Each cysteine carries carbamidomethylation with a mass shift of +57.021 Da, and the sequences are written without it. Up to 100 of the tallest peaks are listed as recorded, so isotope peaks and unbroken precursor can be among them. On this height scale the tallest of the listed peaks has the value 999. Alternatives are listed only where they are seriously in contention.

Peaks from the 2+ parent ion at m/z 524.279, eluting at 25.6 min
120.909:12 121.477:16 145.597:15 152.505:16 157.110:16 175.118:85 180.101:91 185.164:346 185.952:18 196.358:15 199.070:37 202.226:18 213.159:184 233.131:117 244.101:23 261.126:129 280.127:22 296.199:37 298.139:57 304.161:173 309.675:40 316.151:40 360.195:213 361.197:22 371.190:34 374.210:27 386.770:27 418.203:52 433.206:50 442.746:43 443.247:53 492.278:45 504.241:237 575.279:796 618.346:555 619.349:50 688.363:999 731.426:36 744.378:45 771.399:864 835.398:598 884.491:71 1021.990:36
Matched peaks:
mz,ion
688.363,y6
771.399,y7-CH4SO
575.279,y5
835.398,y7
185.164,a2
504.241,y4
360.195,b3
213.159,b2
304.161,y2
261.126,internal LM(ox)
233.131,internal LM(ox)-CO
175.118,y1
418.203,y7++
433.206,y3
492.278,parent-CH4SO++
296.199,b3-CH4SO
374.210,internal LM(ox)I
361.197,b3 13C
157.110,y1-H2O
Assignment: VLM(ox)IAAEER, secure, 99%
Molecular formula: C44H78N12O15S; Bond coverage: 7 of 8; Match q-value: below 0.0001; Organism: Staphylococcus aureus; Stretches of unproven order: V1-L2

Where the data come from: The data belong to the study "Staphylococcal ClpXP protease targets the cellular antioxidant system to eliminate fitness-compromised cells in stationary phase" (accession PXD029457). This one is from Staphylococcus aureus. The protease used was trypsin. The measurements were made on Orbitrap Fusion Lumos.